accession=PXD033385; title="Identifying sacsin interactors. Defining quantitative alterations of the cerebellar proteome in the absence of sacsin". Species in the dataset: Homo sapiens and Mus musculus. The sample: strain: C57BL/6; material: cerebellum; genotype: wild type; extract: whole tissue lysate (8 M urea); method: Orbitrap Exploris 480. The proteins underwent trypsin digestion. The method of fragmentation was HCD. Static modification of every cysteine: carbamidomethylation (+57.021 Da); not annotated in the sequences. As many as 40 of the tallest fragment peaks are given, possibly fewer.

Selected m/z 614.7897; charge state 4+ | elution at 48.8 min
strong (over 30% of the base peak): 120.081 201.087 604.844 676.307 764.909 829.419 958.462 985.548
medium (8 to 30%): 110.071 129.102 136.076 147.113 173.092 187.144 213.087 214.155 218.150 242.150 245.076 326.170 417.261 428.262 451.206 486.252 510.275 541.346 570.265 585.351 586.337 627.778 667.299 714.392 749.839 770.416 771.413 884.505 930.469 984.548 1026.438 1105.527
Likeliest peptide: LRFPAEDEFPDLSSHNN[Deamidated]HMAK (prob. 60%) or LRFPAEDEFPDLSSHN[Deamidated]NHMAK (prob. 35%)
The doubt is over which residue is modified.
Taxon: Mus musculus | Observed mass: 2455.130 Da
Identified fragments (best match): imm(H) = 110.071 | imm(F) = 120.081 | y1-H2O = 129.102 | y1 = 147.113 | internal AE-CO = 173.092 | internal AE = 201.087 | internal PD = 213.087 | y2 = 218.150 | internal ED = 245.076 | internal PDL = 326.170 | b3 = 417.261 | y12 3+ = 451.206 | y4 = 486.252 | y10 2+ = 570.265 | b5 = 585.351 | y11 2+ = 627.778 | y12-H2O 2+ = 667.299 | y12 2+ = 676.307 | b6 = 714.392 | y13 2+ = 749.839 | b7 = 829.419 | a8 = 930.469 | b8 = 958.462 | y9 = 1026.438 | b9 = 1105.527